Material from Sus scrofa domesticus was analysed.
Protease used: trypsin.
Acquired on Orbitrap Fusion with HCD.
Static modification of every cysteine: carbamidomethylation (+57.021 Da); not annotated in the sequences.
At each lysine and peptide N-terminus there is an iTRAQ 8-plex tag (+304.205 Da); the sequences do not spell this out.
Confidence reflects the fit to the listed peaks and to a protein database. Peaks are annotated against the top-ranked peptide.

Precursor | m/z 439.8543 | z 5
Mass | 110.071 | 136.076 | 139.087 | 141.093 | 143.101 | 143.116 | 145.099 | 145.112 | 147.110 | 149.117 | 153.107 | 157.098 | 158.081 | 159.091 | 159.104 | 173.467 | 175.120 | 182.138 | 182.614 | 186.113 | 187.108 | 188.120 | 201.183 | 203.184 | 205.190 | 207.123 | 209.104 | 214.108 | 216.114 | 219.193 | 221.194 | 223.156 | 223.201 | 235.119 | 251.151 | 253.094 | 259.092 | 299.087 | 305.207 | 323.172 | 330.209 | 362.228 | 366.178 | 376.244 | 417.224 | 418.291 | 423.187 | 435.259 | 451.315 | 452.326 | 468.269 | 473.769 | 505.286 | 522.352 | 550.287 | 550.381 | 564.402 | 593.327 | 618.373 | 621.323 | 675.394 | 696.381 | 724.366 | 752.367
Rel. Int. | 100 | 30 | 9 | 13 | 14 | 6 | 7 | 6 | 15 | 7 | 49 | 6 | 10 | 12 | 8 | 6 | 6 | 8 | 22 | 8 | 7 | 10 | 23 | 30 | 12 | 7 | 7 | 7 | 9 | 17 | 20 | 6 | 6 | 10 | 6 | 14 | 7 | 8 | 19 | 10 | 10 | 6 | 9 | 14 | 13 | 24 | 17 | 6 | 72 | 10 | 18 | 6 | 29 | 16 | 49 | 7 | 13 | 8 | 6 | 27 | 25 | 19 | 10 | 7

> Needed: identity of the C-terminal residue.
The residue is lysine (K).

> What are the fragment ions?
Imm-H at 110.07, Imm-Y at 136.08, y3²⁺ at 330.21, b4²⁺ at 417.22, y1 at 451.32, b1 at 468.27, b5²⁺ at 473.77, y2 at 522.35, b3 at 696.38

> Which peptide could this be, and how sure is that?
YLDHLLAHTAPHAK (almost certain)